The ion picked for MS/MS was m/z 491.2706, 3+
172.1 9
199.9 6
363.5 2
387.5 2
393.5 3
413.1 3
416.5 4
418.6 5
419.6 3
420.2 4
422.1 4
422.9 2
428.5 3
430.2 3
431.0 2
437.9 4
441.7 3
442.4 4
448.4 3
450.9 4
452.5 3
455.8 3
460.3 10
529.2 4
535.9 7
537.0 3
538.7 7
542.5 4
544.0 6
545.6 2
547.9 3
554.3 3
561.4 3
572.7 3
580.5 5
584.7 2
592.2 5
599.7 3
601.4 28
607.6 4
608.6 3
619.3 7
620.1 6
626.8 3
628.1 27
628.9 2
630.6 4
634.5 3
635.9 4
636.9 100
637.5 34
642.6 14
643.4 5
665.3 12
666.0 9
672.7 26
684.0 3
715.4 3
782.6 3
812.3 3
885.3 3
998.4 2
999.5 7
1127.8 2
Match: [Carbamidomethyl]-AAADQDREAVLKK, probability 0.80
Observed mass: 1470.790 Da
Fragment matches:
172.1 9 <a2>
199.9 6 <unknown>
363.5 2 <unknown>
387.5 2 <unknown>
393.5 3 <unknown>
413.1 3 <unknown>
416.5 4 <unknown>
418.6 5 <unknown>
419.6 3 <unknown>
420.2 4 <unknown>
422.1 4 <unknown>
422.9 2 <unknown>
428.5 3 <unknown>
430.2 3 <unknown>
431.0 2 <unknown>
437.9 4 <unknown>
441.7 3 <unknown>
442.4 4 <unknown>
448.4 3 <unknown>
450.9 4 <unknown>
452.5 3 <unknown>
455.8 3 <unknown>
460.3 10 <unknown>
529.2 4 <unknown>
535.9 7 <unknown>
537.0 3 <unknown>
538.7 7 <unknown>
542.5 4 <unknown>
544.0 6 <y9^2>
545.6 2 <unknown>
547.9 3 <unknown>
554.3 3 <unknown>
561.4 3 <unknown>
572.7 3 <unknown>
580.5 5 <unknown>
584.7 2 <unknown>
592.2 5 <unknown>
599.7 3 <unknown>
601.4 28 <y10^2>
607.6 4 <unknown>
608.6 3 <unknown>
619.3 7 <unknown>
620.1 6 <unknown>
626.8 3 <unknown>
628.1 27 <y11-H2O^2>
628.9 2 <unknown>
630.6 4 <unknown>
634.5 3 <unknown>
635.9 4 <unknown>
636.9 100 <y11^2>
637.5 34 <unknown>
642.6 14 <unknown>
643.4 5 <unknown>
665.3 12 <unknown>
666.0 9 <unknown>
672.7 26 <y12^2>
684.0 3 <unknown>
715.4 3 <unknown>
782.6 3 <unknown>
812.3 3 <unknown>
885.3 3 <unknown>
998.4 2 <unknown>
999.5 7 <unknown>
1127.8 2 <unknown>

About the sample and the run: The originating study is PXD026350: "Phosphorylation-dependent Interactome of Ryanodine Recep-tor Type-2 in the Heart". Species of origin: Mus musculus. Experimental condition: material: heart ventricle lysate. Digested with trypsin. Fragmentation by CID; spectra measured on LTQ Orbitrap Discovery. Fragments were measured at unit resolution, so match them within 0.5 m/z.